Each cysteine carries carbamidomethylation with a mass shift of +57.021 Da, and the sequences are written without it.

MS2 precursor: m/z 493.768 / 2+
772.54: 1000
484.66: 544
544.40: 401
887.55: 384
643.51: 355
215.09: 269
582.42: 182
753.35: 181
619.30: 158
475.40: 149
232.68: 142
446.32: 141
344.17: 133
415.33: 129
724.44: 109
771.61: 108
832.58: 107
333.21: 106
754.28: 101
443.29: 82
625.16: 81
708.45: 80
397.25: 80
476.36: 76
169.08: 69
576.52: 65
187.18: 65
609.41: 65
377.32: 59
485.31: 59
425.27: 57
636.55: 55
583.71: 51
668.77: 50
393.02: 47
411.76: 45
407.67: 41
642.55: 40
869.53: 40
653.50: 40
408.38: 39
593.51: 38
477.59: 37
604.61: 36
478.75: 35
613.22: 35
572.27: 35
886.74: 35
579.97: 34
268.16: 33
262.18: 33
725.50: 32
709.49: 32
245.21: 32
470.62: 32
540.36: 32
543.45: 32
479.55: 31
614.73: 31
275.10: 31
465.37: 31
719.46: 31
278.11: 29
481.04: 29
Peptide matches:
1. VDEVEFIK(+8) (confidence 99%)
Chemical formula: C39[13C]6H71N7[15N]2O15 | Monoisotopic mass: 985.5212 Da | Matched intensity: 54% | From protein: Large ribosomal subunit protein bL25 (rplY, Q99WA2) | Organism: Staphylococcus aureus
Marked peaks: 415.33 -> y3 +FIK(+8); 544.40 -> y4 +E; 643.51 -> y5 +V; 772.54 -> y6 +E; 887.55 -> y7 +D; 215.09 -> b2 +VD; 344.17 -> b3 +E; 443.29 -> b4 +V; 572.27 -> b5 +E; 719.46 -> b6 +F; 832.58 -> b7 +I; 869.53 -> y7-H2O; 425.27 -> b4-H2O; 187.18 -> a2; 484.66 -> parent-H2O^2+

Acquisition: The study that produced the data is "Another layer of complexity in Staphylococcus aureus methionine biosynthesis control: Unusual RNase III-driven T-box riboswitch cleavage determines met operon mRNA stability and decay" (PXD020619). The sample comes from Staphylococcus aureus subsp. aureus str. Newman. Proteins were digested with trypsin. Fragmentation technique: CID. MS2 resolution: low (0.5 m/z tolerance).